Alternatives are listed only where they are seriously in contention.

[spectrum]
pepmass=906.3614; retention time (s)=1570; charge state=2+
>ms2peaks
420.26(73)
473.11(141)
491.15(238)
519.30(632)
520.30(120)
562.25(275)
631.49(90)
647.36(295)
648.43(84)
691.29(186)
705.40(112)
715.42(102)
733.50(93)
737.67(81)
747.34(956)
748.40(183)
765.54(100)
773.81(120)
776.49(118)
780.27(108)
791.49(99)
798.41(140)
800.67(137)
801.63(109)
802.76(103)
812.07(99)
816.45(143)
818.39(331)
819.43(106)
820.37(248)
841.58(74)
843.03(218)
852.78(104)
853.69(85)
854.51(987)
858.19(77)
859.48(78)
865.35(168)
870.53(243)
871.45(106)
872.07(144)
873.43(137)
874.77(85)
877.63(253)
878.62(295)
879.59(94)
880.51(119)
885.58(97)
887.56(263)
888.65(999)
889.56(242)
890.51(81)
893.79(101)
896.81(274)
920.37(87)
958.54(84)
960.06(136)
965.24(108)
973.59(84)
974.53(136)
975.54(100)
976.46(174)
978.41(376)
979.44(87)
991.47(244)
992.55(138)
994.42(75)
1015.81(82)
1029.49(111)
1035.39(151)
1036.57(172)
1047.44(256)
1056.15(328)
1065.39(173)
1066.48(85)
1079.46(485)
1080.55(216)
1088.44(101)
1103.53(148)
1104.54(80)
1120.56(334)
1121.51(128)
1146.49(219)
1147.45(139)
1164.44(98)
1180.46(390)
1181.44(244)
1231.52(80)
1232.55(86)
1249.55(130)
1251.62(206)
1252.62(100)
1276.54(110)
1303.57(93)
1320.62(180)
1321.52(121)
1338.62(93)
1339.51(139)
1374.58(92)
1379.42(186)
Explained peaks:
m/z 747.34: y6
m/z 1079.46: y9
m/z 1180.46: y10
m/z 978.41: y8
m/z 818.39: y7
m/z 1047.44: b11-18
m/z 1181.44: y10 M+1
m/z 1080.55: y9 M+1
m/z 1251.62: y11
m/z 748.40: y6 M+1
m/z 1065.39: b11
m/z 819.43: y7 M+1
m/z 1252.62: y11 M+1
m/z 1338.62: y12
m/z 979.44: y8 M+1
m/z 1066.48: b11 M+1
m/z 994.42: b10
Sequence: SEADASATTC[+57.0215]APEDC[+57.0215]AR (99%)
Modifications: carbamidomethylation on C10 and carbamidomethylation on C15 | Calculated monoisotopic mass: 1810.7098 Da | Precursor error: -0.9 ppm | Matched intensity: 24% | Bond coverage: 7 of 16 | Protein match: A-kinase anchor protein 9 (Akap9, Q70FJ1) | Residues: 1734-1750 | Organism: Mus musculus

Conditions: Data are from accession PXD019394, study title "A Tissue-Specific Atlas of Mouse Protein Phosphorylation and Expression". organism=Mus musculus. Sample details: run type: fraction series; material: brain; extract: whole proteome, in-gel tryptic digest; fraction: 1. Peptides were generated by digestion with trypsin. The spectra come from LTQ Orbitrap, and fragmentation was by CID. Fragment masses are of low resolution, good to about 0.5 m/z.